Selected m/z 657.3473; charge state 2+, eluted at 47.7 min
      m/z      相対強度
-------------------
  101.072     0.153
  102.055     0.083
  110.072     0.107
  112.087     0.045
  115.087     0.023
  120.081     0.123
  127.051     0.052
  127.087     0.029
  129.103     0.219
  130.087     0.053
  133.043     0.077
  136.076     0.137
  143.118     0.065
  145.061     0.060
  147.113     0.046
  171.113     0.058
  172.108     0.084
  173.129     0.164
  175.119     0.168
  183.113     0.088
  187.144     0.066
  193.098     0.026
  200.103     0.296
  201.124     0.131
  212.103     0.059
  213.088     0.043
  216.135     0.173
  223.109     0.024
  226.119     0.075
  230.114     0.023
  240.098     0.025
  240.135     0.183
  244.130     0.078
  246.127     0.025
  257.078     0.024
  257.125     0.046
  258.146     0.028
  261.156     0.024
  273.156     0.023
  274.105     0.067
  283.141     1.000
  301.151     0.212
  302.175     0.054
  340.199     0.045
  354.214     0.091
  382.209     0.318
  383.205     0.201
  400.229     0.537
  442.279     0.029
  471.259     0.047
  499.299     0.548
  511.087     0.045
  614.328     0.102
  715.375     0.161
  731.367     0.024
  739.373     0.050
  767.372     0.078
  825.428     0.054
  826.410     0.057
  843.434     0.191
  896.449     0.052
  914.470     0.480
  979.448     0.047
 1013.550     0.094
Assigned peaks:
m/z 283.141: b3-H2O
m/z 499.299: y5
m/z 400.229: y4
m/z 382.209: b4-H2O
m/z 200.103: b2
m/z 301.151: b3
m/z 383.205: y4-NH3
m/z 843.434: y8
m/z 175.119: y1
m/z 173.129: int VT-CO
m/z 715.375: y7
m/z 101.072: Q immonium
m/z 201.124: int VT
m/z 614.328: y6
m/z 183.113: int VT-H2O
m/z 172.108: a2
m/z 226.119: int PGA
m/z 143.118: int VA-CO
m/z 212.103: int QT-H2O
m/z 171.113: int VA
m/z 826.410: y8-NH3
m/z 825.428: y8-H2O
m/z 896.449: b9-H2O
m/z 471.259: b5
m/z 112.087: R-NH3 immonium
m/z 273.156: a3
m/z 230.114: int QT
Putative peptide: [Carbamyl]-GVTVAQTDVPGAR
P(correct): 85%
Modified residues: carbamylation on the N-terminus | Molecular formula: C54H92N18O20 | Theoretical neutral mass: 1312.6735 Da | Mass error: +5.0 ppm | Bond coverage: 8 of 12 | Neutral mass: 1312.680 Da

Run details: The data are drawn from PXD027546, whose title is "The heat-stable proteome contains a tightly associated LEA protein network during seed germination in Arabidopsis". Species: Arabidopsis thaliana. Recorded for this sample: strain: Col-0; genotype: wild type; extract: heat-stable protein fraction. Protein cleavage by trypsin. Peptides were fragmented with HCD and the spectra were recorded on Q Exactive HF.